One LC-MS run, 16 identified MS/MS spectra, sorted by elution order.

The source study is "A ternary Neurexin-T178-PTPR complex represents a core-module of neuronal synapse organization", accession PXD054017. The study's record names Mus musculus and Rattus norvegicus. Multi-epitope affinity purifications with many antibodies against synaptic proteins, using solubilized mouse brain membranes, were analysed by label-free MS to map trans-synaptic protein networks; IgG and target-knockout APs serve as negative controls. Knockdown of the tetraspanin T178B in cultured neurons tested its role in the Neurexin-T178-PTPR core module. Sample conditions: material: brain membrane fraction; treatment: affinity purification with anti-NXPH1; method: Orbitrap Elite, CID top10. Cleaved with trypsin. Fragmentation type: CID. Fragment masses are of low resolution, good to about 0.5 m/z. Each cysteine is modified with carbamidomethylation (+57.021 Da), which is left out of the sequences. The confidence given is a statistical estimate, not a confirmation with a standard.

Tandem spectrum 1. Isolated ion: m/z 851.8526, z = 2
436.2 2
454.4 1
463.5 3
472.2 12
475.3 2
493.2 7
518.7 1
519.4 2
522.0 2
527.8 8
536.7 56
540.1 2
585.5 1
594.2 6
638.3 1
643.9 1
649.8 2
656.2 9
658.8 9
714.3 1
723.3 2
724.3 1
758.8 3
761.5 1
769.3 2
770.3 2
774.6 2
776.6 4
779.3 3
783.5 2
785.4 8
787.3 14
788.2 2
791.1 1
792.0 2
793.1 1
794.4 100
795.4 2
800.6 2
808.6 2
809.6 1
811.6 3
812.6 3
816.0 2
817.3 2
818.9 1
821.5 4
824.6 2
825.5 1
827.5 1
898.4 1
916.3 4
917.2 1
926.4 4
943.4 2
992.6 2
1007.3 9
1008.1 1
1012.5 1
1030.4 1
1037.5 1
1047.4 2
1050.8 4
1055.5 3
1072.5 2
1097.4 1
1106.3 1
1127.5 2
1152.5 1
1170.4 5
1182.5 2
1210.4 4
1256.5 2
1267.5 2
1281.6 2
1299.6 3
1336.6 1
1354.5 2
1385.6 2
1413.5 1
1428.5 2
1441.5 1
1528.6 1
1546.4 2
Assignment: DAAEEDERMYGSSSR (99%)
Assignments:
ion	m/z
y5	493.2
y6	656.2
y7	787.3
y8	943.4
y8++	472.2
y9++	536.7
y10++	594.2
y11++	658.8
y12++	723.3
y13++	758.8
y14++	794.4
b8	916.3
b9	1047.4
b10	1210.4
b11	1267.5
y8-NH3	926.4
y9-NH3	1055.5
y9-H2O++	527.8
y10-NH3	1170.4
y11-NH3	1299.6
y11-H2O++	649.8
y14-H2O++	785.4
y7 isotope	788.2
b8 isotope	917.2

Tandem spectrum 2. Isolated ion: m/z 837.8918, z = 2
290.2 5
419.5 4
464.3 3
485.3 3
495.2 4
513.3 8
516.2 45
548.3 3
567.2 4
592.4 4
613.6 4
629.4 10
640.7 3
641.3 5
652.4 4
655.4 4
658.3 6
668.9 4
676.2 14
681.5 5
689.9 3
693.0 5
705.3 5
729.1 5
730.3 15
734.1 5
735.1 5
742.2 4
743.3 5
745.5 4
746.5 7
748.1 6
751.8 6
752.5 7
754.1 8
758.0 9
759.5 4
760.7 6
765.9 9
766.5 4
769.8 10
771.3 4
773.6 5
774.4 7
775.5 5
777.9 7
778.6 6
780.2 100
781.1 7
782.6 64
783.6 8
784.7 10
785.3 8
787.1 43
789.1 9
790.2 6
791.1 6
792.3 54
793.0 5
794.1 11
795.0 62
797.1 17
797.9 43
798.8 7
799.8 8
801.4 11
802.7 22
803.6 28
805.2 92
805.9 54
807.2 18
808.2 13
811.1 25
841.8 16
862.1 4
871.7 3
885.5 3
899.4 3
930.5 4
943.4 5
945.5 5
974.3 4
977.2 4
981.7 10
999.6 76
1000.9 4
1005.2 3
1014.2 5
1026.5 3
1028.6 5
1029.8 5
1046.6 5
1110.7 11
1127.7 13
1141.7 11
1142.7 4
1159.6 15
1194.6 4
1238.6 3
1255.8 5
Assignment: SCTAQQPATTLPEDR (98%)
Assignments:
ion	m/z
y2	290.2
y4	516.2
y5	629.4
y6	730.3
y9	999.6
y10	1127.7
b5	548.3
b6	676.2
b9	945.5
b10	1046.6
b11	1159.6
y8-NH3	885.5
b6-H2O	658.3
b10-H2O	1028.6
b11-H2O	1141.7
b11-H2O isotope	1142.7

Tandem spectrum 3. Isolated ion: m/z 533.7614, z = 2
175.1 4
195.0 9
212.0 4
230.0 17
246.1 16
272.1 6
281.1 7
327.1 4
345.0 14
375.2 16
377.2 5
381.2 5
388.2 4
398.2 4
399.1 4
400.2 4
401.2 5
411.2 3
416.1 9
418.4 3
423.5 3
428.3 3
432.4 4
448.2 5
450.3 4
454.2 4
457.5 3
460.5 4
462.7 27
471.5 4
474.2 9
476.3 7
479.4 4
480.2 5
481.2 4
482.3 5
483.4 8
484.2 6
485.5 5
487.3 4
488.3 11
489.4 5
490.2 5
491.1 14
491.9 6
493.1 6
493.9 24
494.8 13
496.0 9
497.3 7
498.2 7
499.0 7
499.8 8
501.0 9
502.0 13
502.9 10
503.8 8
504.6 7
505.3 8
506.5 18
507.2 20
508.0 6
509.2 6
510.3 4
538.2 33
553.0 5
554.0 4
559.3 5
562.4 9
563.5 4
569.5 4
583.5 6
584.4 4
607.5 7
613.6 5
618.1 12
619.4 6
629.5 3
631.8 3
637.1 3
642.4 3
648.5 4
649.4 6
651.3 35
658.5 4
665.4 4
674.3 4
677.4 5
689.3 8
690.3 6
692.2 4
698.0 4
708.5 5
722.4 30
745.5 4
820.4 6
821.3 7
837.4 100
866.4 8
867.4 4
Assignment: TQDALYEAR (99%)
Assignments:
ion	m/z
y1	175.1
y2	246.1
y3	375.2
y4	538.2
y5	651.3
y6	722.4
y7	837.4
b2	230.0
b3	345.0
b4	416.1
b7	821.3
y7-NH3	820.4
y8-H2O++	474.2
b3-H2O	327.1
b4-H2O	398.2
b6-H2O	674.3

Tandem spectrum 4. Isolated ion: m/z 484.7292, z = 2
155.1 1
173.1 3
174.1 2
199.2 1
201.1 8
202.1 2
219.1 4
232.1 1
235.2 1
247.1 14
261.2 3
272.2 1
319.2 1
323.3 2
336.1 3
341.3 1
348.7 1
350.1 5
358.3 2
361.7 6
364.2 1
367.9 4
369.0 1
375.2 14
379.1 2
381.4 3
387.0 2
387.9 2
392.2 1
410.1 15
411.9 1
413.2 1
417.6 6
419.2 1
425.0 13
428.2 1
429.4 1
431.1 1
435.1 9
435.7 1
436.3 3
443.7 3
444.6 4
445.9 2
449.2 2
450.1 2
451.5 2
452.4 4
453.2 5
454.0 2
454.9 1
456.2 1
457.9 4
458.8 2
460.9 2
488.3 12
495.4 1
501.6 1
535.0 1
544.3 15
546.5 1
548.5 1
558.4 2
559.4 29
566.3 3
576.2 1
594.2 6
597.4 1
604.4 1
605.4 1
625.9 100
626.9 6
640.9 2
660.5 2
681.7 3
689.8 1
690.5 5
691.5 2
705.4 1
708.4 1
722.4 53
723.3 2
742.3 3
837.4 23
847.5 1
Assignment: MDYALNNK (99%)
Assignments:
ion	m/z
y2	261.2
y3	375.2
y4	488.3
y5	559.4
y6	722.4
y6++	361.7
y7	837.4
b2	247.1
b3	410.1
b5	594.2
y3-NH3	358.3
a2	219.1
a4	453.2
y6 isotope	723.3

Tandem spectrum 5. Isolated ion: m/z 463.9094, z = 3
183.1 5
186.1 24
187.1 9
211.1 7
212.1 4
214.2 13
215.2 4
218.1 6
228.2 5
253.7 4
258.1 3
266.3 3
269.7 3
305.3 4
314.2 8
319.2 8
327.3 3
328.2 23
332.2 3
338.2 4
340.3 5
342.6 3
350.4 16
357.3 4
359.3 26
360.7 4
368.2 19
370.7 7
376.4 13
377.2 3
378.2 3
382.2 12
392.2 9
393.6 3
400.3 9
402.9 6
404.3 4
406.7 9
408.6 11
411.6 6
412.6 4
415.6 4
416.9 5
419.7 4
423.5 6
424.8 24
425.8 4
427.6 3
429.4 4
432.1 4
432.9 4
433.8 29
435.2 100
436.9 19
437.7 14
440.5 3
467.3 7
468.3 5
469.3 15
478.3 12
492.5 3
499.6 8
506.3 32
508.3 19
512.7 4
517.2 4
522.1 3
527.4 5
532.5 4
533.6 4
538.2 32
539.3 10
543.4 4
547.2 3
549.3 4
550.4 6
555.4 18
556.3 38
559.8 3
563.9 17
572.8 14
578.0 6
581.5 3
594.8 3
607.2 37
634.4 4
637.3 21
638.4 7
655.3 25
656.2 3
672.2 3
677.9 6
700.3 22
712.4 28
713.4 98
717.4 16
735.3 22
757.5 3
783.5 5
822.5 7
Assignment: QVEQAVQTAPYR (99%)
Assignments:
ion	m/z
y2	338.2
y3	435.2
y4	506.3
y5	607.2
y6	735.3
y6++	368.2
b2	228.2
b5	556.3
b6	655.3
b6++	328.2
b7++	392.2
b9++	478.3
y6-H2O++	359.3
b2-NH3	211.1
b5-H2O	538.2
b6-H2O	637.3
b6-H2O++	319.2
b8-H2O++	433.8
b9-H2O++	469.3
b6-H2O isotope	638.4
b6 isotope	656.2

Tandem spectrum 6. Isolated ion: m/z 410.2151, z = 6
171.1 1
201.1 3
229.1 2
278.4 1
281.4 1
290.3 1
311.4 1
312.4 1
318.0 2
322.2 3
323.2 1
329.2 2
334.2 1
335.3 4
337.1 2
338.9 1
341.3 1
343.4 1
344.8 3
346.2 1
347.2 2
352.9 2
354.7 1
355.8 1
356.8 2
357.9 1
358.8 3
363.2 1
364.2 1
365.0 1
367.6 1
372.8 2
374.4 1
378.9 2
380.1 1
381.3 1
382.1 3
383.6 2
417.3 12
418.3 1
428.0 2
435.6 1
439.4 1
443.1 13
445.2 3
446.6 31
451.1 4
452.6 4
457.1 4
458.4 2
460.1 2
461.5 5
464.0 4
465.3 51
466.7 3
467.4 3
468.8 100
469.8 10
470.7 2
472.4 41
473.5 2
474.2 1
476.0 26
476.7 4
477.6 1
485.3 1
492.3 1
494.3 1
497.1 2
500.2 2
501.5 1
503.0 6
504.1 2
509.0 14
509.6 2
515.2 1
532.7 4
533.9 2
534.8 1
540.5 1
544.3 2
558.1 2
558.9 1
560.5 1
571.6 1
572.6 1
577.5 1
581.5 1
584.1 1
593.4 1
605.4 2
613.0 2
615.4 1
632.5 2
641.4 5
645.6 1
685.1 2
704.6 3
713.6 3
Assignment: VETLRPHVVGSGGTDKDKEEFR (99%)
Assignments:
ion	m/z
y2	322.2
y3	451.1
y11++	641.4
y14+++	509.0
b4	443.1
b7++	417.3
a2	201.1
y13+++ or y7++	476.0

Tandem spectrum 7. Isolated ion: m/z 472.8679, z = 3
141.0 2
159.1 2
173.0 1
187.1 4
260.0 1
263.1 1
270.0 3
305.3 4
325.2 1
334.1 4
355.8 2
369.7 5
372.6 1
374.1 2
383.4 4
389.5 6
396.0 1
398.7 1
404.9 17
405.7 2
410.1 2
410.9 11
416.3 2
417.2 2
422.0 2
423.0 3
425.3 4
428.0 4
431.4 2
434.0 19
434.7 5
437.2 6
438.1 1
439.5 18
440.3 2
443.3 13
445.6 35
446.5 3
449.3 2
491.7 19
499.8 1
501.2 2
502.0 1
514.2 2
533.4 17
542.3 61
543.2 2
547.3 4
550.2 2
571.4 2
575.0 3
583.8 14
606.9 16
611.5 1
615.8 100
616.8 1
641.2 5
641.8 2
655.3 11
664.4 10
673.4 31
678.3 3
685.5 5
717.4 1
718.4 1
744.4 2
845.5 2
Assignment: ADM[Oxidation]TDEEFMRR (99%)
Assignments:
ion	m/z
y4++	305.3
y5++	369.7
y6++	434.0
y7++	491.7
y8++	542.3
y9++	615.8
y9+++	410.9
y10++	673.4
b2	187.1
b3	334.1
b5	550.2
b7++	404.9
y8-H2O++	533.4
y9-H2O++	606.9
y10-H2O++	664.4
a2	159.1

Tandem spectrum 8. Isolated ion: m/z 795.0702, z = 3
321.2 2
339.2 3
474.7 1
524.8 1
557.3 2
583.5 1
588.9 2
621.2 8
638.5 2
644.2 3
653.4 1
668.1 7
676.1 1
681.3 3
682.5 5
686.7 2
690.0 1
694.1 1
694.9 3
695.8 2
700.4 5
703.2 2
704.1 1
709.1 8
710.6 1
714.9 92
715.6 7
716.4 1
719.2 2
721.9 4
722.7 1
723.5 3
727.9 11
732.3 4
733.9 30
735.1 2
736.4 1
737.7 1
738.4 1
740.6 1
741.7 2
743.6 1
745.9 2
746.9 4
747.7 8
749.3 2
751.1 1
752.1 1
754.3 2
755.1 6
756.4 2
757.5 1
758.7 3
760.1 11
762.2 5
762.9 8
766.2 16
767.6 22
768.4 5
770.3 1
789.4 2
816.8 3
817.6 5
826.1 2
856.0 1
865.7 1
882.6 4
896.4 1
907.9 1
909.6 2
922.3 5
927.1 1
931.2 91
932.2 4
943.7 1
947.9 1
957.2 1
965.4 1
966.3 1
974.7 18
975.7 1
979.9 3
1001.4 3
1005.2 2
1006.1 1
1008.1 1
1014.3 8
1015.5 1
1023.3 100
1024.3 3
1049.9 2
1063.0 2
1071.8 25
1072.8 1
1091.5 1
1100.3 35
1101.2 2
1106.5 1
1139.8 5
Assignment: SPGPPSPMVAQGTQTPHRPSTPR (99%)
Assignments:
ion	m/z
y15++	816.8
y16++	882.6
y17++	931.2
y18++	974.7
y19++	1023.3
y20++	1071.8
y20+++	714.9
y21++	1100.3
y21+++	733.9
y22+++	766.2
b4	339.2
y19-H2O++	1014.3
y21-H2O+++	727.9
y22-H2O+++	760.1
y20-H2O+++ or y20-NH3+++	709.1
y14++ or b16++	767.6

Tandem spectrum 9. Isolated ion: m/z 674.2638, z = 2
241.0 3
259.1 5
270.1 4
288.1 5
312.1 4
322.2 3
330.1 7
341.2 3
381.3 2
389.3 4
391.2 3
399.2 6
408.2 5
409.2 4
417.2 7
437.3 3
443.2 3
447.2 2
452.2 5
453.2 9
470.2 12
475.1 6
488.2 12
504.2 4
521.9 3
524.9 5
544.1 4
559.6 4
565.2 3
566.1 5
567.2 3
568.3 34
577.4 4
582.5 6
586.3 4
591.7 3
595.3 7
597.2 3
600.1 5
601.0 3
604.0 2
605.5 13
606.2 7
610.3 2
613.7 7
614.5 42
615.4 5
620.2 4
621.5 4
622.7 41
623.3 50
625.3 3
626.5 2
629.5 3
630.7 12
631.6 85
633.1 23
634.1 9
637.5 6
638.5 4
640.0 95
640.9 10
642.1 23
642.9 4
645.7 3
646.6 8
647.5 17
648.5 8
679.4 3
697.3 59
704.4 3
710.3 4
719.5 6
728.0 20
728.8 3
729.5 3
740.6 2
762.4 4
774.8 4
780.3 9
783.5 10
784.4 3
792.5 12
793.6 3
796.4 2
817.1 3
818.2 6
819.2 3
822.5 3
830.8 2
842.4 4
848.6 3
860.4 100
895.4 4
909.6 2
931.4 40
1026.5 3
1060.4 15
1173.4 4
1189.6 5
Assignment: SAEEAYEDMM[Oxidation]R (90%); alternatively SAEEAYEDM[Oxidation]MR (10%)
Assignments (best match):
ion	m/z
y2	322.2
y3	453.2
y4	568.3
y5	697.3
y6	860.4
y7	931.4
y8	1060.4
y9	1189.6
y10++	630.7
b3	288.1
b4	417.2
b5	488.2
b7	780.3
b8	895.4
b9	1026.5
b10	1173.4
y5-H2O	679.4
y6-H2O	842.4
b3-H2O	270.1
b4-H2O	399.2
b5-H2O	470.2
b6-H2O	633.1
b7-H2O	762.4
a4	389.3
a6	623.3
b6-H2O isotope	634.1

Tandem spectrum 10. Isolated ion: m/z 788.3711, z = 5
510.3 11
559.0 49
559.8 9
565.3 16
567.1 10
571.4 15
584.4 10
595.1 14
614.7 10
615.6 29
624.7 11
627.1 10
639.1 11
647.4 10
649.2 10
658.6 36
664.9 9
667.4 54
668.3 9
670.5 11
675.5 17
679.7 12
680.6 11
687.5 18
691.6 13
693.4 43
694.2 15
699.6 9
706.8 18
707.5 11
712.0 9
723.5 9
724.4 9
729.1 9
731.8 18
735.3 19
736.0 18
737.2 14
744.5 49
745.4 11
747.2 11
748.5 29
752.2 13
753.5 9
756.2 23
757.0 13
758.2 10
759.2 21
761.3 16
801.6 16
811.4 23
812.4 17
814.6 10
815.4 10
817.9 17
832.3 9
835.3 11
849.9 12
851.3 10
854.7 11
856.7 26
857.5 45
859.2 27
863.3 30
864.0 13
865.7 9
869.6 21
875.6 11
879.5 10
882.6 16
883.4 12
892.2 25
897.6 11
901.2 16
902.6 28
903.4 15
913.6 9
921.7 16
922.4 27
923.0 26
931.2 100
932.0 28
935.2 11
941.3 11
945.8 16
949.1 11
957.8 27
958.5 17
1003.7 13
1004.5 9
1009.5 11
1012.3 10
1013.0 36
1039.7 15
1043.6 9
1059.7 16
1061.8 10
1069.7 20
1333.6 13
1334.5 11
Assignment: SPSTSSTIHSYGQPPTTANYGSQTEELPHAPSGPPGSGR (90%)
Assignments:
ion	m/z
y9	811.4
y10	882.6
y12++	559.0
y15++	744.5
y19++	931.2
y21++	1069.7
b8	761.3
b13	1333.6
b13++	667.4
b20++	1039.7
b13 isotope	1334.5

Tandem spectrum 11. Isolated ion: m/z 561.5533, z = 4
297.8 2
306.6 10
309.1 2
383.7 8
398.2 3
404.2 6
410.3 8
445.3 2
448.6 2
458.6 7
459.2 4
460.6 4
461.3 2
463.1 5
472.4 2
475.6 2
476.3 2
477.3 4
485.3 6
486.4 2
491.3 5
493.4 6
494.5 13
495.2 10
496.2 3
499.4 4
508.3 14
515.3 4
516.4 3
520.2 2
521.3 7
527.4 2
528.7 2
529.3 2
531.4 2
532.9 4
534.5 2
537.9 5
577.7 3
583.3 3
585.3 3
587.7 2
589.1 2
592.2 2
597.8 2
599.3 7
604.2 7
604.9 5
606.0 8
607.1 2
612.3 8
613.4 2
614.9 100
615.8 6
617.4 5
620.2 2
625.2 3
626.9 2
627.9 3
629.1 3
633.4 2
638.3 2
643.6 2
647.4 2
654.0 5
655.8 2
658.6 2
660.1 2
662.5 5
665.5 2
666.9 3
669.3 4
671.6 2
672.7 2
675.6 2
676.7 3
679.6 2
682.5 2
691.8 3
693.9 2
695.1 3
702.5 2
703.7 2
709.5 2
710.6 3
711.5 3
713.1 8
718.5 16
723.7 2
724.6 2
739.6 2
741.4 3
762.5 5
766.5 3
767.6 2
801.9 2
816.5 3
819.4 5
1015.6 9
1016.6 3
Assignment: AAGPPTPGLGPVPGPGPGPGPGSVPR (90%)
Assignments:
ion	m/z
y5	515.3
y6	612.3
y6++	306.6
y7	669.3
y8	766.5
y8++	383.7
y14++	614.9
y17++	741.4
b6	495.2
b9	762.5
b10	819.4
b10++	410.3
b12	1015.6
b12++	508.3
b6-H2O	477.3
b6 isotope	496.2
y6 isotope	613.4
b12 isotope	1016.6

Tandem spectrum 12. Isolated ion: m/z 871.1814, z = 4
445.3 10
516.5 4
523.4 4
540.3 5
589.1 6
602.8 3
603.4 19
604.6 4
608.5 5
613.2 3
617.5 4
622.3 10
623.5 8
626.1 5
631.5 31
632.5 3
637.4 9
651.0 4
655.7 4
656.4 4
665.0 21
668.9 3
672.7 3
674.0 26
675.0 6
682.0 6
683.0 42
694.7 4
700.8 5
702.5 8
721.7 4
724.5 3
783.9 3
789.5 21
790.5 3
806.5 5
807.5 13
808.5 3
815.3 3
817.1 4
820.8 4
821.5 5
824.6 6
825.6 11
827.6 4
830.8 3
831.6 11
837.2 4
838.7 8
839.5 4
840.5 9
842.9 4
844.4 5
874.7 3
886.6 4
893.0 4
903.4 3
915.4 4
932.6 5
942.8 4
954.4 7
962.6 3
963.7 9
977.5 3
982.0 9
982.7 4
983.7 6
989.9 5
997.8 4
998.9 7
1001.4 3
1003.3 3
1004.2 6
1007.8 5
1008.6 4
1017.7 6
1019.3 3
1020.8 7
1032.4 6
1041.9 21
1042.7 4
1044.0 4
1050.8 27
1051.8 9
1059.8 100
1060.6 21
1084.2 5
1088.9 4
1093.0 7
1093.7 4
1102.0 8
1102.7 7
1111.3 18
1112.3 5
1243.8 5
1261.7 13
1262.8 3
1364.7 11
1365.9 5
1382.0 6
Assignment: DVHTALSTPGSGQLPGTNDLASTPGSGSSSVSAGLQK (99%)
Assignments:
ion	m/z
y4	445.3
y6	603.4
y7	702.5
y8	789.5
y10	963.7
y14	1261.7
y14++	631.5
y23++	1059.8
b6	637.4
b8	825.6
b14	1364.7
b14++	683.0
b23++	1111.3
y23-H2O++	1050.8
b8-H2O	807.5
y6 isotope	604.6
y8 isotope	790.5
b8-H2O isotope	808.5
y14 isotope	1262.8
b14 isotope	1365.9

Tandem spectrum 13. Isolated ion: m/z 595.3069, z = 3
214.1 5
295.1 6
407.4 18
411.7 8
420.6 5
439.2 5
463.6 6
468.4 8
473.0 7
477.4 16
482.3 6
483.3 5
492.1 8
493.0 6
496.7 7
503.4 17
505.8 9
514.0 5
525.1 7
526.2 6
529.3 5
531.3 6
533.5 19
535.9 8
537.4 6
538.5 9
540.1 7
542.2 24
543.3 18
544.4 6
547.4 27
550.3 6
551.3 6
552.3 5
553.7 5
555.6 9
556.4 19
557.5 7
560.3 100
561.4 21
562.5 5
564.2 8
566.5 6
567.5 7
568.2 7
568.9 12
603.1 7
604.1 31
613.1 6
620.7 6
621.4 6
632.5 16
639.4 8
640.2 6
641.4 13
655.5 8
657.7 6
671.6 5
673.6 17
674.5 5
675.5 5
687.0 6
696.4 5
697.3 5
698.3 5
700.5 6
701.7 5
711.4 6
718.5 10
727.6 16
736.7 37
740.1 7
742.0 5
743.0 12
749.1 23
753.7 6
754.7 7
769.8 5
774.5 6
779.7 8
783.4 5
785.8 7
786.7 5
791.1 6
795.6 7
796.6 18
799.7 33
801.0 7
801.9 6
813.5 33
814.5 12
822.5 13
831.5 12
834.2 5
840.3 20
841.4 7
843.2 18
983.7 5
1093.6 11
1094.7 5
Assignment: FM[Oxidation]GSSLGSGLGTLGNTIR (99%)
Assignments:
ion	m/z
y4	503.4
y5	560.3
y7	774.5
y8	831.5
b2	295.1
b4	439.2
b6	639.4
b7	696.4
b8	783.4
b9	840.3
b10++	477.4
b11++	505.8
b12++	556.4
b14++	641.4
b16++	749.1
y6-H2O	655.5
y8-H2O	813.5
y11-H2O++	535.9
y16-H2O++	736.7
b9-H2O	822.5
b10-H2O++	468.4
b12-H2O	1093.6
b12-H2O++	547.4
b13-H2O++	604.1
b14-H2O++	632.5
b17-H2O++	796.6
y6 or y14++	673.6
y5 isotope	561.4
y8-H2O isotope	814.5
b9 isotope	841.4
b12-H2O isotope	1094.7

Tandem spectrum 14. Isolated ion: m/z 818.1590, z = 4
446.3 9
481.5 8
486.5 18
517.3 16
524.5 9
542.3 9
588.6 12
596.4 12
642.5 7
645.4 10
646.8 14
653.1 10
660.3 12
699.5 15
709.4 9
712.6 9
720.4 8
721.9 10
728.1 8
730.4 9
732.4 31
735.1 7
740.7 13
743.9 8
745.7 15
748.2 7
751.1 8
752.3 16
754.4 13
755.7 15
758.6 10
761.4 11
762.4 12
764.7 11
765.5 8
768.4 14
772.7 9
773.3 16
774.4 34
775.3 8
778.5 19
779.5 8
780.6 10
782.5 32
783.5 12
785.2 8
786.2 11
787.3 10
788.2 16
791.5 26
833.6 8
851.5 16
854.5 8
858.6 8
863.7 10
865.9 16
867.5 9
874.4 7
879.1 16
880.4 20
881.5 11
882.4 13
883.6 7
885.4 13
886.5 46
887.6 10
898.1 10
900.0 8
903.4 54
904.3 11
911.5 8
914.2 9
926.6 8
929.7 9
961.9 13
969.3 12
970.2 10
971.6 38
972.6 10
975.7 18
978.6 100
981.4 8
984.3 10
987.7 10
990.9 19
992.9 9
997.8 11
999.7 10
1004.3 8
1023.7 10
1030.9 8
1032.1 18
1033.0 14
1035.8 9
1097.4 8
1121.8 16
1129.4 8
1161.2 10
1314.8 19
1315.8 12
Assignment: SGLLGNPTYPEGQPSPGNLAQYGPAASQATAVR (99%)
Assignments:
ion	m/z
y4	446.3
y5	517.3
y6	645.4
y7	732.4
y9	874.4
y10	971.6
y18++	886.5
y20++	978.6
b6	542.3
b9	903.4
b11	1129.4
b13	1314.8
b22++	1121.8
b9-H2O	885.4
b9 isotope	904.3
y10 isotope	972.6
b13 isotope	1315.8

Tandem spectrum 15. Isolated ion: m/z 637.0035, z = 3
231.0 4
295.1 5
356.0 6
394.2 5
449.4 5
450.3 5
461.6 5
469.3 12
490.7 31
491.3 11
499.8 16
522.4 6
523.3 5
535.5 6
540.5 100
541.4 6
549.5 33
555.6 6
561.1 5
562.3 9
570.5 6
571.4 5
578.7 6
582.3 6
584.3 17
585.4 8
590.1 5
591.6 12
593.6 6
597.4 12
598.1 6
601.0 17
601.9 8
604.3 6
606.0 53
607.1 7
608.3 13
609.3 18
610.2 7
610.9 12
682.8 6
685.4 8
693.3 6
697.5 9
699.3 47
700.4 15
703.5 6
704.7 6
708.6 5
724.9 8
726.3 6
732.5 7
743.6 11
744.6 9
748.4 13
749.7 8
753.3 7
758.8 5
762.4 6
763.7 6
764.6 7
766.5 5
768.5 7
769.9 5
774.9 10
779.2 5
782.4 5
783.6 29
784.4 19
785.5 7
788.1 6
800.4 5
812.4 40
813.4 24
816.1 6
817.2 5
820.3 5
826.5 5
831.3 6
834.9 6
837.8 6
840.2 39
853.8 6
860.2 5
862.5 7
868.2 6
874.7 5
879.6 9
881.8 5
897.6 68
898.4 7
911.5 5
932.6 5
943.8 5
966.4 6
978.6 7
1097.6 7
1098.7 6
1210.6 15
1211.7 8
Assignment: RGNEDIVITVIPEEIDP (99%)
Assignments:
ion	m/z
y2	231.0
y6	699.3
y7	812.4
y8	911.5
b6	685.4
b9++	499.8
b10	1097.6
b10++	549.5
b11	1210.6
b11++	606.0
b14++	783.6
b15++	840.2
b16++	897.6
y5-H2O	584.3
b9-H2O++	490.7
b10-H2O++	540.5
b14-NH3++ or b14-H2O++	774.9
y5-H2O isotope	585.4
y6 isotope	700.4
y7 isotope	813.4
b10 isotope	1098.7
b11 isotope	1211.7

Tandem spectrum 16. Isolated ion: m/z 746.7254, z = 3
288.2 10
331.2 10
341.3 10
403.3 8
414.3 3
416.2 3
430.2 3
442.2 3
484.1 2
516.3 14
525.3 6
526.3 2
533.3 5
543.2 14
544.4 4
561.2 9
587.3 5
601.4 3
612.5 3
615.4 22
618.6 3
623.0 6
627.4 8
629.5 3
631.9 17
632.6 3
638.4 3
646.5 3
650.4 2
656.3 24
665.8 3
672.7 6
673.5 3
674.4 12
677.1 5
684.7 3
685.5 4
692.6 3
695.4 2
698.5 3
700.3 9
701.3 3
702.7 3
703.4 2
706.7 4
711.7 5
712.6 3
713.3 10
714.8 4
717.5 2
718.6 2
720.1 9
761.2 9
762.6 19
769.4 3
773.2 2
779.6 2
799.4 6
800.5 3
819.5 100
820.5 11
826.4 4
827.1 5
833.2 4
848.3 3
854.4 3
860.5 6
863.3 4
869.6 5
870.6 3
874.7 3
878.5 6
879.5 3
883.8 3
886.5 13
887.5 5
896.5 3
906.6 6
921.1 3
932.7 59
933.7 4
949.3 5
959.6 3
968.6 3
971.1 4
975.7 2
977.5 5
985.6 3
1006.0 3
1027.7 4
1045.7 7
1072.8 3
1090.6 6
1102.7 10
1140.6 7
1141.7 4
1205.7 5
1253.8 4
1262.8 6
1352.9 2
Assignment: APDELTLEVGDIVSVIDMPPK (90%)
Assignments:
ion	m/z
y3	341.3
y5	587.3
y6	700.3
y8	886.5
y9	985.6
y13++	685.5
b11	1140.6
b15-H2O++	761.2
b6 or b12++	627.4
y6 isotope	701.3
y8 isotope	887.5
b11 isotope	1141.7